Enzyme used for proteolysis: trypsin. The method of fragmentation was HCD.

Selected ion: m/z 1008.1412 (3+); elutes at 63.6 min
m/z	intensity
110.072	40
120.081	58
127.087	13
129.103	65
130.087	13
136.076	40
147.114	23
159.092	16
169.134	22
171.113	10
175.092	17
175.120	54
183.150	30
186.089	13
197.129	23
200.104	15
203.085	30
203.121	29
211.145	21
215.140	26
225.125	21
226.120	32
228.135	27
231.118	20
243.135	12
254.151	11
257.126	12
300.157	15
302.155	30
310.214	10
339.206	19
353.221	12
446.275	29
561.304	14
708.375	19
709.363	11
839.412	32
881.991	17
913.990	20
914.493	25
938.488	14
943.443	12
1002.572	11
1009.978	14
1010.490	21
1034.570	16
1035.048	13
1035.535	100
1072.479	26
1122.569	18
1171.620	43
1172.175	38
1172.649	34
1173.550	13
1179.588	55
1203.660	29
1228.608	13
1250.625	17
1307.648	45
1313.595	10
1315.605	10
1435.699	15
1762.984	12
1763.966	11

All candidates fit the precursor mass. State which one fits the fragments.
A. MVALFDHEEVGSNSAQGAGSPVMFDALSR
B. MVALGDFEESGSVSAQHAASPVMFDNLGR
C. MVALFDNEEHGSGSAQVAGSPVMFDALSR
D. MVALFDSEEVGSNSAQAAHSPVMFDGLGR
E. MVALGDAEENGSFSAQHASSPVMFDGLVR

Answer: A
How many b and y ions does each candidate match? 18 for A, 3 for B, 13 for C, 4 for D and 3 for E.

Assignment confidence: confident, 99%
Peak labels:
  110.072 Imm-H
  120.081 Imm-F
  169.134 int PV-CO
  171.113 int VA
  175.120 y1
  186.089 int QG
  197.129 int PV
  200.104 int AQ
  203.121 a2
  231.118 b2
  257.126 int AQG
  300.157 int DAL
  302.155 b3
  446.275 y4
  561.304 y5
  708.375 y6
  839.412 y7
  938.488 y8
  943.443 b8
  1035.535 y9
  1072.479 b9
  1122.569 y10
  1173.550 y23(2+)
  1179.588 y11
  1250.625 y12
  1307.648 y13
  1315.605 b12
  1435.699 y14